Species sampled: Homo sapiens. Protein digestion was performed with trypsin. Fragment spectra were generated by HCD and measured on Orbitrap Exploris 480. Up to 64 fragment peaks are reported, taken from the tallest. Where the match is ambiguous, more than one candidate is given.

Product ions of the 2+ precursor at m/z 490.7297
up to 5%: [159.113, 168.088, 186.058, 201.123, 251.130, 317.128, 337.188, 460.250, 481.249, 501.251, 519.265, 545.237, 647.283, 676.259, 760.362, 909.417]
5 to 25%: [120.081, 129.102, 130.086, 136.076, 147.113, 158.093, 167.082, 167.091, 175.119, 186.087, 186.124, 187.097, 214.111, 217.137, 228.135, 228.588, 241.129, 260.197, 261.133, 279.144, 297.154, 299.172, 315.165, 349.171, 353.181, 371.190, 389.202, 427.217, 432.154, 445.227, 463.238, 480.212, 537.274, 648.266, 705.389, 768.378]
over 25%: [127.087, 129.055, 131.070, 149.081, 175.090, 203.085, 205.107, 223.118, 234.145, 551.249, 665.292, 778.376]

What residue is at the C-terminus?
K, that is, lysine.

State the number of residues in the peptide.
9 residues.

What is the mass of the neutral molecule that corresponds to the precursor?
Neutral mass = 2 × (m/z − 1.00728) = 979.445 Da.

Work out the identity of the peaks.
* 147.113 = y1
* 234.145 = y2
* 349.171 = y3
* 480.212 = y4
* 551.249 = y5
* 665.292 = y6
* 778.376 = y7
* 909.417 = y8
* 203.085 = b2
* 501.251 = b5
* 129.102 = y1-18
* 130.086 = y1-17
* 647.283 = y6-18
* 648.266 = y6-17
* 760.362 = y7-18
* 175.090 = a2
* 299.172 = int(INA)
* 317.128 = int(NAM)
* 432.154 = int(NAMD)

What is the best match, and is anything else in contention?
AMINAMDSK (high)